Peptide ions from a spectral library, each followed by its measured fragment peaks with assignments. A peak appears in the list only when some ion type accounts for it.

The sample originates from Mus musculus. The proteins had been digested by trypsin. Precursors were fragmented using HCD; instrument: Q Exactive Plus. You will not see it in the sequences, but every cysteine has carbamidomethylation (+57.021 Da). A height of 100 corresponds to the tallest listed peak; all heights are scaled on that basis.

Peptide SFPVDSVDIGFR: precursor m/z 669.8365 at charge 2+
    mz 120.081 intensity 100 imm(F)
    mz 169.133 intensity 78 int PV-CO
    mz 171.112 intensity 8 int IG
    mz 175.119 intensity 20 y1
    mz 197.128 intensity 32 int PV
    mz 207.112 intensity 56 a2
    mz 235.106 intensity 9 b2
    mz 312.155 intensity 24 int PVD
    mz 379.208 intensity 9 y3
    mz 399.187 intensity 6 int PVDS
    mz 492.292 intensity 38 y4
    mz 552.787 intensity 21 y10++
    mz 607.317 intensity 21 y5
    mz 613.280 intensity 8 int PVDSVD
    mz 706.386 intensity 10 y6
    mz 793.418 intensity 33 y7
    mz 908.444 intensity 97 y8
    mz 1007.513 intensity 33 y9
    mz 1104.566 intensity 40 y10
Estimated probability: 99%

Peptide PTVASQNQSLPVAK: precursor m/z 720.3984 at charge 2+
    mz 129.102 intensity 18 y1-H2O
    mz 130.086 intensity 12 y1-NH3
    mz 147.112 intensity 19 y1
    mz 171.112 intensity 46 a2
    mz 181.096 intensity 51 b2-H2O
    mz 197.129 intensity 10 int PV
    mz 199.107 intensity 38 b2
    mz 201.123 intensity 14 y2-NH3
    mz 218.149 intensity 33 y2
    mz 258.144 intensity 17 int VAS
    mz 280.164 intensity 31 b3-H2O
    mz 298.175 intensity 22 b3
    mz 369.212 intensity 10 b4
    mz 414.270 intensity 100 y4
    mz 614.387 intensity 13 y6
    mz 856.482 intensity 17 y8
    mz 1071.573 intensity 30 y10
    mz 1142.613 intensity 33 y11
    mz 1241.686 intensity 16 y12
Estimated probability: 99%

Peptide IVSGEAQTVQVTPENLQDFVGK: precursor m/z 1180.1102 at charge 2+
    mz 185.165 intensity 8 a2
    mz 200.102 intensity 8 int AQ
    mz 204.134 intensity 15 y2
    mz 274.102 intensity 13 int SGE
    mz 303.203 intensity 8 y3
    mz 345.140 intensity 15 int SGEA
    mz 450.271 intensity 12 y4
    mz 557.297 intensity 8 b6
    mz 565.302 intensity 15 y5
    mz 582.285 intensity 11 int PENLQ
    mz 685.349 intensity 12 b7
    mz 693.359 intensity 14 y6
    mz 697.317 intensity 16 int PENLQD
    mz 768.389 intensity 17 b8-H2O
    mz 786.400 intensity 13 b8
    mz 806.438 intensity 11 y7
    mz 867.459 intensity 11 b9-H2O
    mz 885.474 intensity 12 b9
    mz 920.484 intensity 13 y8
    mz 1013.520 intensity 8 b10
    mz 1112.593 intensity 8 b11
    mz 1146.578 intensity 100 y10
    mz 1247.627 intensity 79 y11
    mz 1346.694 intensity 34 y12
    mz 1456.742 intensity 10 y13-H2O
    mz 1457.729 intensity 39 y13-NH3
    mz 1474.754 intensity 33 y13
    mz 1573.820 intensity 23 y14
    mz 1674.871 intensity 25 y15
    mz 1785.904 intensity 9 y16-NH3
Estimated probability: 99%